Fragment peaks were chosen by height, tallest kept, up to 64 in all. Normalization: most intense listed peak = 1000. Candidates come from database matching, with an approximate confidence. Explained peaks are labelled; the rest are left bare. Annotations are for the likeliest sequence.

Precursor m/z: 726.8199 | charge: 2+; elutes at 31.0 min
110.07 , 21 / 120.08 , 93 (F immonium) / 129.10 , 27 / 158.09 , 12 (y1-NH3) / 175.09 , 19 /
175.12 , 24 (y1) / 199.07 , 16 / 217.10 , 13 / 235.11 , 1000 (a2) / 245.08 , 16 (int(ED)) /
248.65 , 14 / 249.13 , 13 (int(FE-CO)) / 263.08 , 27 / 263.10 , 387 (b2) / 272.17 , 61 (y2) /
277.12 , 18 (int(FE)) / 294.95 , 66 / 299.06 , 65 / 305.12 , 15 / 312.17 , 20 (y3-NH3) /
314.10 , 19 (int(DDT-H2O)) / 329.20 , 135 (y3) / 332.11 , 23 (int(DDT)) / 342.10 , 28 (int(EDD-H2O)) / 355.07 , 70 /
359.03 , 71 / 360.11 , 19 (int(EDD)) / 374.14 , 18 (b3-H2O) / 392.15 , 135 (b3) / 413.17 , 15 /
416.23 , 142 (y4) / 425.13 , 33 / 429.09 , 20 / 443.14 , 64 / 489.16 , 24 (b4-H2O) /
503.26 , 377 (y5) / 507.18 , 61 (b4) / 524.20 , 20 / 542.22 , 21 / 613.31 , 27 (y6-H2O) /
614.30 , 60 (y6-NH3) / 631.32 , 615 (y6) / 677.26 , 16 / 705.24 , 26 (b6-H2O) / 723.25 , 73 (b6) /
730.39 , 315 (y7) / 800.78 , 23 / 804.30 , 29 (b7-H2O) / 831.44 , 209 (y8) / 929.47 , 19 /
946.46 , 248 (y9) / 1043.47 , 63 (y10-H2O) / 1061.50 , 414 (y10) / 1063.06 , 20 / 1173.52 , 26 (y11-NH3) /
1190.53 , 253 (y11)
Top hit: DFEDDTVQSSGPR 99%
PTMs: none; Error: +6.0 ppm; Matched intensity: 88%; From protein: Leucine-rich repeat flightless-interacting protein 1 (LRRFIP1, Q32MZ4); Residues: 678-690; Organism: Homo sapiens; Measured neutral mass: 1451.625 Da; Stretches of unproven order: D1-F2

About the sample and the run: The sample originates from Homo sapiens. Fragmentation technique: HCD.